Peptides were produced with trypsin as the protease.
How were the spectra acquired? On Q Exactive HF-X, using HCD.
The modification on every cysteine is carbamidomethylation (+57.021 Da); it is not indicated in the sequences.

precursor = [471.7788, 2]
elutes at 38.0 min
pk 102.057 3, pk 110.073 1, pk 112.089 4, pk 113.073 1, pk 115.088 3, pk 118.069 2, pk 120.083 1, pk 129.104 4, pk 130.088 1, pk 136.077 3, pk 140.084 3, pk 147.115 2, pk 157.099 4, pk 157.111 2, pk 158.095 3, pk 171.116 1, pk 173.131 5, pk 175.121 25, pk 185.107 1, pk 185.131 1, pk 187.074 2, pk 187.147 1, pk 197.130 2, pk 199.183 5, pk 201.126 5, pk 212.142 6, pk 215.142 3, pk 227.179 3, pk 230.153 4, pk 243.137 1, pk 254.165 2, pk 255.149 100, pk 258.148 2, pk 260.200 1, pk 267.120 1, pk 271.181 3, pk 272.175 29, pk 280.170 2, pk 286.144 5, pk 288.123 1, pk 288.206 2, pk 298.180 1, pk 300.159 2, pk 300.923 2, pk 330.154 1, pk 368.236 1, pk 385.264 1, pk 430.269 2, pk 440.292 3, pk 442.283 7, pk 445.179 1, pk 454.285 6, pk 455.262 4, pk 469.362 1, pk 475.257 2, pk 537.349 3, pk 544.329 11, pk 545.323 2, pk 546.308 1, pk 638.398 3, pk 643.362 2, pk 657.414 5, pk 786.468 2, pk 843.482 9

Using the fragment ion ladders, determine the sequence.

The neutral mass calculated from the precursor m/z 471.7788 and charge 2+ is 941.543 Da.

Reading from the C-terminal end, the y series starts at water plus a proton (19.018):
y1 175.121: +156.103 = R
y2 288.206: +113.085 = L/I
y ion 544.329: +256.123 = a gap consistent with Q + Q
y ion 657.414: +113.085 = L/I
y ion 843.482: +186.068 = possibly W, or A + D, or E + G (order not shown)
Whole peptide (MH+) minus the last y ion: 99.07 = V

b ladder, read from the N-terminal end, beginning with a proton (1.007):
b ion 157.099: +156.092 = possibly R, or G + V (order not shown)
b ion 286.144: +129.045 = E

From b 157.099, y 843.482 and the neutral mass: 57.02 = G

Result: VGEL<gap 256.123>LR, incomplete where a mass is shown. I and L are not distinguished.

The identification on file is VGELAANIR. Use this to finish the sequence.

256.123: AAN, 256.117 by calculation
The whole peptide comes to 941.529 Da, against 941.543 measured.

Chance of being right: 0.99
Peak identities:
- y1, 175.12
- y5, 544.33
- y8, 843.48
- b3, 286.14
- y6, 657.41
- b2, 157.10
- a2, 129.10
- immonium R-NH3, 112.09
- y1-NH3, 158.10
- y2-NH3, 271.18
- immonium E, 102.06
- a3, 258.15
- int. GEL, 300.16
- y1-H2O, 157.11
- y2, 288.21